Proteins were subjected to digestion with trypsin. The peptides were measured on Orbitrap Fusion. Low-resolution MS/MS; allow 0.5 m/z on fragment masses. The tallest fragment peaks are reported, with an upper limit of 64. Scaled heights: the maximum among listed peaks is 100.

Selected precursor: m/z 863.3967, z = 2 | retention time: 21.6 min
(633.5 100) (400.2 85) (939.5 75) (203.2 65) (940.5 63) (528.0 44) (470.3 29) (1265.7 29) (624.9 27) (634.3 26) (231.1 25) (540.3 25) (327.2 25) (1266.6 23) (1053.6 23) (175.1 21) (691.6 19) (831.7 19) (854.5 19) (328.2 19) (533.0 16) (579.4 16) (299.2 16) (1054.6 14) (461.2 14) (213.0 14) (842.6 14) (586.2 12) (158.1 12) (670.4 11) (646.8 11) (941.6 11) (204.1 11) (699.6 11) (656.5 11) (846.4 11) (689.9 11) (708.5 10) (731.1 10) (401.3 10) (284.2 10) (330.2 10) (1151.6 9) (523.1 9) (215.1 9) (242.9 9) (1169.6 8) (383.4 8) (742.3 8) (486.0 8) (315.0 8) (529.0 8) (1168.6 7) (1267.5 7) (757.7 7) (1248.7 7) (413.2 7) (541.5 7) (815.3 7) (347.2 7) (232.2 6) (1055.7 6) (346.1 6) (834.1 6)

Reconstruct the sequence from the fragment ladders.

The precursor, m/z 863.3967 with charge state 2+, has neutral mass 1724.779 Da.

Series: y; read from: C-terminus; start: water plus a proton (19.018):
y1 175.1: +156.1 = R
y3 400.2: +225.1 = a gap that fits K/Q + P (order open)
y5 656.5: +256.3 = tentatively K/Q + K/Q
y ion 842.6: +186.1 = a gap that fits W, or A + D, or E + G, or S + V (order open)
y ion 939.5: +96.9 = P
y ion 1053.6: +114.1 = N
y ion 1168.6: +115.0 = D
y ion 1265.7: +97.1 = P
What is left from the last y ion to MH+: 460.1 = a stretch of undetermined residues

The b series goes from the N-terminus, and its starting value is a proton (1.007):
b2 231.1: +230.1 = a gap that fits D + D, or E + T, or M + V (order open)
b3 346.1: +115.0 = D
b4 461.2: +115.1 = D

These singly charged ions give only part of the sequence: [gap 230.1]DDPDNP[gap 186.1][gap 256.3][gap 225.1]R.

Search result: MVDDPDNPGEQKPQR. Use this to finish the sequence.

MV accounts for the 230.1 gap (calc. 230.109).
GE accounts for the 186.1 gap (calc. 186.064).
QK accounts for the 256.3 gap (calc. 256.154).
PQ accounts for the 225.1 gap (calc. 225.111).
The peptide's calculated mass is 1724.779 Da.

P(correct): 0.99
What each peak is:
175.1 y1 +R
400.2 y3 +PQ
656.5 y5 +QK
842.6 y7 +GE
939.5 y8 +P
470.3 y8^2
1053.6 y9 +N
1168.6 y10 +D
1265.7 y11 +P
633.5 y11^2
231.1 b2 +MV
346.1 b3 +D
461.2 b4 +D
158.1 y1-NH3
1248.7 y11-NH3
203.2 a2
854.5 precursor-H2O^2
401.3 y3+i
1054.6 y9+i
1266.6 y11+i